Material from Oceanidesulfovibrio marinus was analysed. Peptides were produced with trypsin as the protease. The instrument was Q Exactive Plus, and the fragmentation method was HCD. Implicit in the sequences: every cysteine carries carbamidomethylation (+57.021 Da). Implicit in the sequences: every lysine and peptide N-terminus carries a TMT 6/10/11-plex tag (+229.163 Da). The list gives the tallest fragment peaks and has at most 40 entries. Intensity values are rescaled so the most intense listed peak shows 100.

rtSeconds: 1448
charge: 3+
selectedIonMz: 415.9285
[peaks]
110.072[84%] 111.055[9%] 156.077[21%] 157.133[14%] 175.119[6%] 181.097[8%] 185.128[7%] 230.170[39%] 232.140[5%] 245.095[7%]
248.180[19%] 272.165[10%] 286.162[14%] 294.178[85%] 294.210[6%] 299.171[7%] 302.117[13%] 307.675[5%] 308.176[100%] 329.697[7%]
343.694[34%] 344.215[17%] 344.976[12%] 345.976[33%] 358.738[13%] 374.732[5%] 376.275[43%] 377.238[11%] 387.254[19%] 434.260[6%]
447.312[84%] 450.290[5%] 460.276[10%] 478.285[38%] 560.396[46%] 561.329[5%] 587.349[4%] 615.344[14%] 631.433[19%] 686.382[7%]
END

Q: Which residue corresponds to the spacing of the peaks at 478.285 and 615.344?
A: Observed 137.059, residue mass 137.059, matched to histidine (H).

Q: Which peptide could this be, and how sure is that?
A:
  FTHALAK (0.99)

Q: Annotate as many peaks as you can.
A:
308.176,b3 2+
447.312,y2
110.072,immonium H
560.396,y3
376.275,y1
230.170,tag ion
478.285,b2
343.694,b4 2+
631.433,y4
157.133,int(AL-CO)
615.344,b3
377.238,b1
460.276,b2-H2O
299.171,b3-H2O 2+
686.382,b4
185.128,int(AL)
450.290,a2
587.349,a3

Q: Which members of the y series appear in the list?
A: y1, y2, y3 and y4.

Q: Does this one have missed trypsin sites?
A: There are none.

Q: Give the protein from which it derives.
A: Uncharacterized protein (E8L03_05565, A0ABX6NFP7), residues 202 to 208 (not unique: other genes encoding it, 1).